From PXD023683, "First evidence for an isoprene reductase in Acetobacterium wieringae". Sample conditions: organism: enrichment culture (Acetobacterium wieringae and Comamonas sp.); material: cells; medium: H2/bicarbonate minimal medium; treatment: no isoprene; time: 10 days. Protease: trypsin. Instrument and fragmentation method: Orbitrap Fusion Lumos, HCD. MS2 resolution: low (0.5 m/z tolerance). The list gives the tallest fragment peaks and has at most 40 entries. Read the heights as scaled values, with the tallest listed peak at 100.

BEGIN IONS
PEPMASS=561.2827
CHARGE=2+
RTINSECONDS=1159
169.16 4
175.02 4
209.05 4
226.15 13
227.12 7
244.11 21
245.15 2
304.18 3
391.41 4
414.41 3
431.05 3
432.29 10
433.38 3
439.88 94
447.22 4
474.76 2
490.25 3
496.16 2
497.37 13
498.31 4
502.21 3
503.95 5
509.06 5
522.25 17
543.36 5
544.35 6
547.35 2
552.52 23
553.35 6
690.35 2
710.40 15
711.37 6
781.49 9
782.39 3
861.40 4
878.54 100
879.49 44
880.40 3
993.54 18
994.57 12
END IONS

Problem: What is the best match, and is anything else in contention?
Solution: KDPAYDKER
Confidence: high

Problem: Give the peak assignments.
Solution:
878.54: y7
439.88: y7^2
879.49: y7 13C
552.52: precursor-H2O^2
244.11: b2
993.54: y8
710.40: y5
497.37: y8^2
226.15: b2-H2O
994.57: y8 13C
432.29: y3
781.49: y6
711.37: y5 13C
175.02: y1
861.40: y7-NH3
391.41: y6^2
414.41: y3-H2O
782.39: y6 13C
433.38: y3 13C
304.18: y2
690.35: b6

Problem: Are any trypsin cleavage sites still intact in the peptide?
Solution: Uncut after K1 and K7; total 2.

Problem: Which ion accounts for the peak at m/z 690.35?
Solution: m/z 690.35 represents b6, namely the first 6 residues (KDPAYD), charge 1+.

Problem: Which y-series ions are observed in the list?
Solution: y1, y2, y3, y5, y6, y7 and y8.

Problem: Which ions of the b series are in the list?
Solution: b2 and b6.